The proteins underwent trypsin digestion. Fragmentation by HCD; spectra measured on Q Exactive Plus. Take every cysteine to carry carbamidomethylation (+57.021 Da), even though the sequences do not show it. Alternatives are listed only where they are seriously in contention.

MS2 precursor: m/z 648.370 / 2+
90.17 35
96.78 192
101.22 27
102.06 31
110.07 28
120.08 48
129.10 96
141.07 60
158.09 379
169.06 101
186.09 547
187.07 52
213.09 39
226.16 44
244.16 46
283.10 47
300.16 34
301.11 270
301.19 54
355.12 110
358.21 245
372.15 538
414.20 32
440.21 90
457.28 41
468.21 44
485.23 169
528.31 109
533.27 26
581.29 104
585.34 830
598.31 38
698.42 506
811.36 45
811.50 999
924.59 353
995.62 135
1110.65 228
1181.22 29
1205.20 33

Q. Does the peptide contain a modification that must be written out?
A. No modification to report.

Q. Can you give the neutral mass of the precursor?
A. Mass (neutral) 1294.725 Da, computed as (m/z − 1.00728) × 2.

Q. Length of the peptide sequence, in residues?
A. The peptide has 14 residues.

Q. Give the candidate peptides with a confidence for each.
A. NADAILLGAVGGPK
Estimated confidence: secure, 99%

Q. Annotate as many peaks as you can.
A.
811.50 → y(9)
585.34 → y(7)
186.09 → b(2)
372.15 → b(4)
698.42 → y(8)
158.09 → a(2)
924.59 → y(10)
301.11 → b(3)
358.21 → y(4)
1110.65 → y(12)
485.23 → b(5)
995.62 → y(11)
355.12 → b(4)-NH3
528.31 → y(6)
581.29 → b(6)-NH3
169.06 → b(2)-NH3
129.10 → y(1)-H2O
301.19 → y(3)
187.07 → AD internal
283.10 → b(3)-H2O
244.16 → y(2)
226.16 → y(2)-H2O
468.21 → b(5)-NH3
598.31 → b(6)
300.16 → DAI internal

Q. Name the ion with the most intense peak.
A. The signal at m/z 811.50 is annotated y(9): the last 9 residues (LLGAVGGPK), charge 1+.